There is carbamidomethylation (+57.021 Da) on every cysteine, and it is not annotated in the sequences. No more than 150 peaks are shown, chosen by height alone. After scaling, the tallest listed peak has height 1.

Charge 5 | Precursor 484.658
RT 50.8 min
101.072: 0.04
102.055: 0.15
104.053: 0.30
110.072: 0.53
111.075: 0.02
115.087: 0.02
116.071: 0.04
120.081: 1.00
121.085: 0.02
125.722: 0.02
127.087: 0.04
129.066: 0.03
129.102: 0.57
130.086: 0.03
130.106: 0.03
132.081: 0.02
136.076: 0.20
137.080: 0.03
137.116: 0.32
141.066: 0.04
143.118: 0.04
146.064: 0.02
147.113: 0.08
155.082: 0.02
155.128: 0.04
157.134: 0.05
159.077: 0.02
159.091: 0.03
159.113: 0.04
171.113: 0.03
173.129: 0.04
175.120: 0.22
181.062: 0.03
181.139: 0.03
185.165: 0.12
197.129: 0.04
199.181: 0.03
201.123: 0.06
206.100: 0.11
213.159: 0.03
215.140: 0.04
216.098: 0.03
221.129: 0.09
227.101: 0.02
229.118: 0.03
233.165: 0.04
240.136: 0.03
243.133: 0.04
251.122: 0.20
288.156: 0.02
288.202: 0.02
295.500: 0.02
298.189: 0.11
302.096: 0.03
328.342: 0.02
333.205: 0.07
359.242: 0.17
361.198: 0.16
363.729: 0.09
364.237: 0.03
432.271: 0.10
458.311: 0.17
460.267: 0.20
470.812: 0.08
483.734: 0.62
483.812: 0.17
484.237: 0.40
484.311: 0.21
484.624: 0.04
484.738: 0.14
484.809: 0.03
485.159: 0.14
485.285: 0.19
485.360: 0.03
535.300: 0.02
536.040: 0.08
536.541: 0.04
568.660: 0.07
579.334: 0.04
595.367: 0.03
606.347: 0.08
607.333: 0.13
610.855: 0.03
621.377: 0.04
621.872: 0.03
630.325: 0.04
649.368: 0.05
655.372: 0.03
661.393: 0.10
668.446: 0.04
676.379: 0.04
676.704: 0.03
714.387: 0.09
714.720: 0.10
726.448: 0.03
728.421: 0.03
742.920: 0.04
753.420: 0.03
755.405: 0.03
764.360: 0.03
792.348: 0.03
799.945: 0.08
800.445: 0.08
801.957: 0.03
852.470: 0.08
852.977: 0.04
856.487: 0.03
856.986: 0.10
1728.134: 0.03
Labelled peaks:
- y1 +R, 175.120
- y2 +L, 288.202
- y3 +A, 359.242
- y4 +V, 458.311
- y5 +H, 595.367
- y5²⁺, 298.189
- y12²⁺, 661.393
- y13²⁺ +Y, 742.920
- y14²⁺ +N, 799.945
- y15²⁺ +I, 856.487
- y19³⁺, 714.387
- a2, 251.122
- internal AV-CO, 143.118
- internal AV, 171.113
- internal VL-CO, 185.165
- internal VL, 213.159
- imm E, 102.055
- imm M, 104.053
- imm H, 110.072
- imm F, 120.081
- imm Y, 136.076
- imm H+i, 111.075
- imm F+i, 121.085
- imm Y+i, 137.080
- y19³⁺+i, 714.720
- y14²⁺+i, 800.445
ID: MFN[Deamidated]GEKINYTEGRAVLHVALR - confident
Modified residues: deamidation on N3
Formula: C107H171N31O31S
Calculated mass: 2418.2478 Da
Bonds covered: 10 of 20
Protein: Glucose-6-phosphate isomerase (GPI, P06744)
Protein's organism: Homo sapiens
Neutral mass: 2418.254 Da
Order not fixed by the main ion series: M1-F2, N3-K6, T10-L16

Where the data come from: The material is from Homo sapiens. Sample conditions: strain: MCF-7; material: cell lysate; method: SILAC, Q Exactive; silac pair: MCF-7 vs MCF-7 control. Proteins were subjected to digestion with trypsin. Fragmentation technique: HCD.